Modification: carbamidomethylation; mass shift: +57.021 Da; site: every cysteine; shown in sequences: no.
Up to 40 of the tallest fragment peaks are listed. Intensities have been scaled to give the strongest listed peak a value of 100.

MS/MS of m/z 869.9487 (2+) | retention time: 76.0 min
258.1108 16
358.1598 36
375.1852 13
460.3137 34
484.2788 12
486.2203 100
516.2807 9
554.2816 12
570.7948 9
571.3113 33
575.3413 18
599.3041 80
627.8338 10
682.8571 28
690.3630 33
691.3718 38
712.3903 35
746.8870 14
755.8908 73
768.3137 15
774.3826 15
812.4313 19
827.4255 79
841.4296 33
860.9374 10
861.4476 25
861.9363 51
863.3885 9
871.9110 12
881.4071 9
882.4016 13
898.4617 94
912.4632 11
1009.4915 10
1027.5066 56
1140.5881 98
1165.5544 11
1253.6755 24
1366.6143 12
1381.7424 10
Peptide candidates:
- DLEQILEAHDDSLLK (99%)
Molecular formula: C75H123N19O28
Error: +2.5 ppm
Explained intensity: 83%
Cleavages seen: 12 of 14
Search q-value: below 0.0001
Peak labels: 258.1108 [int(EQ)]; 358.1598 [b3]; 460.3137 [y4]; 484.2788 [int(LEQI)]; 486.2203 [b4]; 570.7948 [y10²⁺]; 571.3113 [a5]; 575.3413 [y5]; 599.3041 [b5]; 682.8571 [y12-NH3²⁺]; 690.3630 [y6]; 691.3718 [y12²⁺]; 712.3903 [b6]; 746.8870 [y13-H2O²⁺]; 755.8908 [y13²⁺]; 812.4313 [y14²⁺]; 827.4255 [y7]; 841.4296 [b7]; 860.9374 [parent-H2O²⁺]; 898.4617 [y8]; 912.4632 [b8]; 1009.4915 [y9-H2O]; 1027.5066 [y9]; 1140.5881 [y10]; 1253.6755 [y11]; 1366.6143 [b12]; 1381.7424 [y12]

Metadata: The analysed material came from Adineta vaga. Experimental condition: material: whole animal soluble protein extract. Proteins were proteolysed with trypsin. Analysis was carried out on timsTOF Pro.